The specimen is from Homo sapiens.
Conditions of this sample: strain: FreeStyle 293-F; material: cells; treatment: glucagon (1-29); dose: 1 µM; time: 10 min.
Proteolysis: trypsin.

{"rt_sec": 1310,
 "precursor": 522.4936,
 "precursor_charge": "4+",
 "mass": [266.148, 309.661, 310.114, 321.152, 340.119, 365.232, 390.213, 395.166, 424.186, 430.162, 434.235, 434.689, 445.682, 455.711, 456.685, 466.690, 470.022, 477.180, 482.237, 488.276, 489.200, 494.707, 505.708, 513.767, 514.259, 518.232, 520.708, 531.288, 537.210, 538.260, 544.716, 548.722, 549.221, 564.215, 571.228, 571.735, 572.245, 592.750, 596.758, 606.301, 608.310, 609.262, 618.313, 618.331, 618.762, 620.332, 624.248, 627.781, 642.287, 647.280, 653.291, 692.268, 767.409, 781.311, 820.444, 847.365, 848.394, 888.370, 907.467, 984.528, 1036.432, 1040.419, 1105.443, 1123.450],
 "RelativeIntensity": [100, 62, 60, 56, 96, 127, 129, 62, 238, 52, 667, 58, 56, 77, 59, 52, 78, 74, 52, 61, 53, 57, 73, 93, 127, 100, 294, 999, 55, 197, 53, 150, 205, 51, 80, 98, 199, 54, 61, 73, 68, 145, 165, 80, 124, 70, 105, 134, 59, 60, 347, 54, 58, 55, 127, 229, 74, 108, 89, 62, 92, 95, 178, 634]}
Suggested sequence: SSSDHHFNQTIGSASPSTAR
Estimated confidence: strong, 90%
Runners-up: none
Molecular formula: C85H131N29O33
Mass error: -0.5 ppm
Matched intensity: 44%
Bonds covered: 7 of 19
Protein match: Desmoglein-1 (DSG1, Q02413)
Protein positions: 1017-1036
Species: Homo sapiens
Order not shown by the fragments: S1-N8, G12-A14, S17-R20
Fragment assignments: 266.148 = y5^2, 309.661 = y6^2, 434.235 = y4, 456.685 = b8^2, 477.180 = internal SDHH, 514.259 = y5-NH3, 518.232 = precursor-NH3^4, 520.708 = b9^2, 531.288 = y5, 571.228 = b10^2, 618.313 = y6, 618.762 = b11-H2O^2, 627.781 = b11^2, 647.280 = b12-H2O^2, 1040.419 = b9, 1123.450 = b10-H2O